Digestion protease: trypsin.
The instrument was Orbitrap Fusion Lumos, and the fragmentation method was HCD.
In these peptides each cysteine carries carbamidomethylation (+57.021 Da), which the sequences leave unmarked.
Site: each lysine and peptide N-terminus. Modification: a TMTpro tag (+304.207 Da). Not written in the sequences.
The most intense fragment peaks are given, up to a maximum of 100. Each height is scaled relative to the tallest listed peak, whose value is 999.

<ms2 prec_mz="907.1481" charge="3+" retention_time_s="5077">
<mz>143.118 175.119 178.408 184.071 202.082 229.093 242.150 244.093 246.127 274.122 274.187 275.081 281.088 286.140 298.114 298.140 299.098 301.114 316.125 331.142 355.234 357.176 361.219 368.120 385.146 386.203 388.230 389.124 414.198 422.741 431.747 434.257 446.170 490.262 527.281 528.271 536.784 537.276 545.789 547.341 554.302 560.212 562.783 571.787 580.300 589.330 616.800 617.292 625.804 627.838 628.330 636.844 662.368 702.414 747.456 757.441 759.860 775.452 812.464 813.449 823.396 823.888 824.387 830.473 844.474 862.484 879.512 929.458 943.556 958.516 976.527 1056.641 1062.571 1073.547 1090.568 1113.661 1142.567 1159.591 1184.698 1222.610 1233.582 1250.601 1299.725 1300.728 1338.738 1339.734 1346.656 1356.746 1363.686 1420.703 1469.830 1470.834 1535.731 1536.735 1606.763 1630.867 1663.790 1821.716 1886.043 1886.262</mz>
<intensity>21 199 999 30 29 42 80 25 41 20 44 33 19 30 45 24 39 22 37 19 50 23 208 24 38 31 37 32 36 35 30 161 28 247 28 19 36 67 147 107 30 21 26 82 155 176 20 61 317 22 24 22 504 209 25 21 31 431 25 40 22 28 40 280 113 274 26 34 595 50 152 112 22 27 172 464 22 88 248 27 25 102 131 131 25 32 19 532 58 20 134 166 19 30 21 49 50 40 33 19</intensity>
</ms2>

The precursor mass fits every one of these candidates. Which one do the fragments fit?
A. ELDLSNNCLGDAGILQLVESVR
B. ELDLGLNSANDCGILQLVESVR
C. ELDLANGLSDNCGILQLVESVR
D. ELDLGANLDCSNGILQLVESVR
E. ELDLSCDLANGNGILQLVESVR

ELDLSNNCLGDAGILQLVESVR, choice A. Count the b and y ions that match: 27 for A, 16 for B, 16 for C, 16 for D and 18 for E.

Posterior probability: 99%
Matched peaks: 943.556 (y8), 1356.746 (y13), 662.368 (b3), 1113.661 (y10), 775.452 (b4), 830.473 (y7), 862.484 (b5), 1184.698 (y11), 490.262 (y4), 702.414 (y6), 361.219 (y3), 175.119 (y1), 589.330 (y5), 1090.568 (b7), 1470.834 (y14 isotope), 434.257 (b1), 976.527 (b6), 1469.830 (y14), 1300.728 (y12 isotope), 1299.725 (y12), 844.474 (b5-H2O), 1056.641 (y9), 547.341 (b2), 1250.601 (b8), 242.150 (int LQ), 1363.686 (b9), 958.516 (b6-H2O), 355.234 (int ILQ), 1663.790 (b13), 298.114 (int SNN-H2O), 274.187 (y2), 229.093 (int NN), 246.127 (int CL-CO), 813.449 (y7-NH3), 316.125 (int SNN), 275.081 (int NC), 389.124 (int NNC), 1339.734 (y13-H2O isotope), 184.071 (int SN-H2O), 1536.735 (b11 isotope), 286.140 (int LGD), 202.082 (int SN), 446.170 (int CLGD), 1073.547 (b7-NH3), 1222.610 (a8), 812.464 (y7-H2O), 1338.738 (y13-H2O), 244.093 (int GDA), 1233.582 (b8-NH3), 747.456 (a4), 357.176 (int LGDA), 1062.571 (a7), 301.114 (int GDAG), 757.441 (b4-H2O), 1606.763 (b12), 1420.703 (b10), 274.122 (int CL), 1535.731 (b11), 1346.656 (b9-NH3), 331.142 (int CLG)